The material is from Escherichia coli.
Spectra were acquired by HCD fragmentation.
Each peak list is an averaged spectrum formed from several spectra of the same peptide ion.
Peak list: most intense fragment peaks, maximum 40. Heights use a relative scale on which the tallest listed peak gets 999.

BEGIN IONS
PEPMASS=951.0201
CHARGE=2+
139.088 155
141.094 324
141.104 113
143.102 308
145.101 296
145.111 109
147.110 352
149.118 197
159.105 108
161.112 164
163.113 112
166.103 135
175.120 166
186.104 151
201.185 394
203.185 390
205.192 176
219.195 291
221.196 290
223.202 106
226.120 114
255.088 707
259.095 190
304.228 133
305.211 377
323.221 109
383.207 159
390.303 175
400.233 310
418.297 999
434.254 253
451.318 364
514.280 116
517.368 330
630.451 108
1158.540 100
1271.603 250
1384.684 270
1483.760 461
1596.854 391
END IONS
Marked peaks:
y(1): 175.120
y(3): 400.233
y(4): 514.280
y(10): 1271.603
y(11): 1384.684
y(12): 1483.760
b(1): 418.297
b(2): 517.368
b(3): 630.451
y(3)-17: 383.207
a(1): 390.303
cleaved tag: 305.211
Peptide call: [iTRAQ8plex]-IVLNNC[Carbamidomethyl]QLQNPQR
Chance of being right: 99%
Modifications: an iTRAQ 8-plex tag on the N-terminus and carbamidomethylation on C6
Molecular formula: C73[13C]7H137N26[15N]O24S
Monoisotopic mass: 1900.0256 Da
Bond coverage: 6 of 12
Order not fixed by the main ion series: N4-Q9, P11-Q12